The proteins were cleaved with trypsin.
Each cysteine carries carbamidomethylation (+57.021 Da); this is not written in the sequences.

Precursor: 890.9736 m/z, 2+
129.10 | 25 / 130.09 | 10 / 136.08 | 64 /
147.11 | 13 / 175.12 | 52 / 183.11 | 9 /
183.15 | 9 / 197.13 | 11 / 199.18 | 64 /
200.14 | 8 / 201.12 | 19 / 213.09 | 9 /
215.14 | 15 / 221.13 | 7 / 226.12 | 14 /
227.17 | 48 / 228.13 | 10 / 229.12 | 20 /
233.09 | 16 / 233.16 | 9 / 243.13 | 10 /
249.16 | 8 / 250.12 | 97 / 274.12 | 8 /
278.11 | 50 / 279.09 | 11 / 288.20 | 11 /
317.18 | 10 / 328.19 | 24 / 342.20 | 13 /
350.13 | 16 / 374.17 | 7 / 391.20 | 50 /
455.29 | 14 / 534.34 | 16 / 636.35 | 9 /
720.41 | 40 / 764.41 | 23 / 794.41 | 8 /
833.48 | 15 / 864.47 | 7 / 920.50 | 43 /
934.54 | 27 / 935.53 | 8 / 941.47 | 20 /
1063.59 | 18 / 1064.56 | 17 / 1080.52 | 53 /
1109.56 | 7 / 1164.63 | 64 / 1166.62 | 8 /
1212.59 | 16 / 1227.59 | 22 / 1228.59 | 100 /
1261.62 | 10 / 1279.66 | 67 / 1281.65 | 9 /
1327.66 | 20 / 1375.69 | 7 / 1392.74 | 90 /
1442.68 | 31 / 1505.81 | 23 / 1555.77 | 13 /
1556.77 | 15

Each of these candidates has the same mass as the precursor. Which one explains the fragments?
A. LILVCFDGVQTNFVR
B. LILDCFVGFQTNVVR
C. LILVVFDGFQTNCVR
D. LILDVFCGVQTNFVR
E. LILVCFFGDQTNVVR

Candidate D, LILDVFCGVQTNFVR.

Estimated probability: 99%
Peak labels: 199.18 [a2] | 1080.52 [y9] | 175.12 [y1] | 227.17 [b2] | 920.50 [y8] | 328.19 [int LDV] | 764.41 [y6] | 1227.59 [y10] | 455.29 [b4] | 342.20 [int ILD] | 636.35 [y5]